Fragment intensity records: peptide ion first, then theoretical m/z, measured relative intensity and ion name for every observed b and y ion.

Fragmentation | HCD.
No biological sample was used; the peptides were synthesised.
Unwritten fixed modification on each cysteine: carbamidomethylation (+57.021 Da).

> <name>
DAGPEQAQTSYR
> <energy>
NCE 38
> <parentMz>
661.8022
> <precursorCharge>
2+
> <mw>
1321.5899
175.119: 0.33 (y1);
187.071: 0.22 (b2);
244.093: 0.07 (b3);
338.182: 0.13 (y2);
341.146: 0.04 (b4);
425.214: 0.27 (y3);
470.188: 0.04 (b5);
526.262: 0.48 (y4);
540.259: 0.13 (y9^2+);
654.321: 0.45 (y5);
725.358: 1.00 (y6);
853.416: 0.69 (y7);
982.459: 0.42 (y8);
1079.512: 0.21 (y9);
1136.533: 0.12 (y10)

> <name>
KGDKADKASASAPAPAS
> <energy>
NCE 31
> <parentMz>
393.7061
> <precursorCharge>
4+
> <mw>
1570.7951
106.050: 0.34 (y1);
177.087: 0.04 (y2);
186.124: 0.02 (b2);
274.140: 0.12 (y3);
301.151: 0.04 (b3);
353.852: 0.01 (b11^3+);
377.532: 0.06 (b12^3+);
407.725: 0.02 (b8^2+);
409.882: 0.08 (b13^3+);
429.246: 0.04 (b4);
442.230: 0.03 (y5);
451.241: 0.04 (b9^2+);
486.759: 0.10 (b10^2+);
513.267: 0.03 (y6);
530.275: 0.09 (b11^2+);
565.794: 1.00 (b12^2+);
614.320: 0.10 (b13^2+);
615.310: 0.07 (b6);
636.333: 0.05 (y14^2+);
649.839: 0.29 (b14^2+);
743.405: 0.01 (b7);
814.442: 0.02 (b8);
901.474: 0.01 (b9);
972.511: 0.03 (b10);
1130.580: 0.02 (b12)

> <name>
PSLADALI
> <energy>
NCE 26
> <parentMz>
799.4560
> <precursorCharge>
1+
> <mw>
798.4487
185.092: 0.09 (b2);
298.176: 0.30 (b3);
369.213: 0.44 (b4);
484.240: 0.80 (b5);
502.287: 0.06 (y5);
555.277: 1.00 (b6);
615.371: 0.07 (y6);
668.361: 1.00 (b7)

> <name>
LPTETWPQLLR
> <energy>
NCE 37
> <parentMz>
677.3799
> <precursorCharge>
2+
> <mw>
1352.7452
175.119: 0.17 (y1);
211.144: 0.11 (b2);
288.203: 0.06 (y2);
312.192: 0.04 (b3);
313.703: 0.03 (y5^2+);
401.287: 0.04 (y3);
441.234: 0.03 (b4);
529.346: 0.04 (y4);
542.282: 0.02 (b5);
620.838: 0.03 (y10^2+);
626.398: 1.00 (y5);
812.478: 0.33 (y6);
913.525: 0.40 (y7);
1042.568: 0.30 (y8);
1143.616: 0.47 (y9);
1240.668: 0.08 (y10)

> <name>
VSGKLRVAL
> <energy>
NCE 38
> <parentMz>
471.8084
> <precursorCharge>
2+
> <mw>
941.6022
132.102: 0.12 (y1);
187.108: 0.11 (b2);
203.139: 0.07 (y2);
321.208: 0.08 (b6^2+);
350.247: 0.11 (y6^2+);
372.224: 0.02 (b4);
378.758: 0.17 (y7^2+);
406.261: 0.02 (b8^2+);
422.274: 0.44 (y8^2+);
458.309: 0.27 (y4);
571.393: 0.80 (y5);
641.409: 0.07 (b6);
699.488: 0.18 (y6);
740.478: 0.02 (b7);
756.509: 0.80 (y7);
811.515: 0.02 (b8);
843.541: 1.00 (y8)

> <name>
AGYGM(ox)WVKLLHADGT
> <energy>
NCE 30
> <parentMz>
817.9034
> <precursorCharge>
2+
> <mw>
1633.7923
120.066: 0.15 (y1);
177.087: 0.12 (y2);
292.129: 0.12 (b3);
349.151: 0.20 (b4);
363.151: 0.11 (y4);
496.186: 0.17 (b5);
500.210: 1.00 (y5);
568.302: 0.04 (b10^2+);
570.314: 0.08 (y10^2+);
613.294: 0.29 (y6);
636.832: 0.46 (b11^2+);
643.832: 0.09 (y11^2+);
672.342: 0.51 (y12^2+);
682.265: 0.21 (b6);
726.378: 0.45 (y7);
729.864: 0.62 (b13^2+);
753.874: 0.15 (y13^2+);
758.374: 0.37 (b14^2+);
781.334: 0.19 (b7);
782.385: 0.19 (y14^2+);
854.473: 0.65 (y8);
909.429: 0.06 (b8);
953.541: 0.37 (y9);
1022.513: 0.20 (b9);
1135.597: 0.38 (b10);
1139.621: 0.30 (y10);
1272.656: 0.10 (b11);
1343.678: 0.08 (y12)

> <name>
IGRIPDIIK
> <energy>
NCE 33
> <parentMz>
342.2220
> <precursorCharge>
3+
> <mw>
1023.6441
147.113: 0.52 (y1);
260.197: 0.21 (y2);
293.184: 0.01 (y5^2+);
326.692: 0.03 (b6^2+);
327.214: 0.30 (b3);
373.281: 0.07 (y3);
440.298: 0.06 (b4);
456.287: 0.15 (y8^2+);
488.308: 0.05 (y4);
585.361: 0.06 (y5);
652.378: 1.00 (b6);
698.445: 0.01 (y6);
765.462: 0.15 (b7)